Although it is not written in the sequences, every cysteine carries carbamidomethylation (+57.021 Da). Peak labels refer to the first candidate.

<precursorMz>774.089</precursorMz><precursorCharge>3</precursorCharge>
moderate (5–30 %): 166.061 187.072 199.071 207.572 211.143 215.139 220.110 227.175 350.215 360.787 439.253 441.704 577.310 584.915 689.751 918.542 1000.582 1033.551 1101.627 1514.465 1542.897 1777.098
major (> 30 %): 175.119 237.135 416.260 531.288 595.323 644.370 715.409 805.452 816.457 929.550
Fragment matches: 175.119: y1, 187.072: int. DA, 211.143: int. PL, 215.139: int. LT, 227.175: int. LL, 237.135: b2, 350.215: b3, 416.260: y4, 439.253: int. PLLD, 531.288: y5, 577.310: b6-H2O, 595.323: b6, 644.370: y6, 715.409: y7, 805.452: b8, 816.457: y8, 918.542: b9, 929.550: y9, 1000.582: y10, 1033.551: b10, 1101.627: y11
Match: VHIGSTPLLDADTALTALDAAVR
Match confidence: 0.99
Could also be: none close
Mods: none | Calculated mass: 2319.2434 Da | Matched intensity: 80% | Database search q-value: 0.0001 | Observed mass: 2319.245 Da

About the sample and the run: The peptides come from proteins digested with trypsin. The mass spectrometer used was Q Exactive, with HCD as the fragmentation method.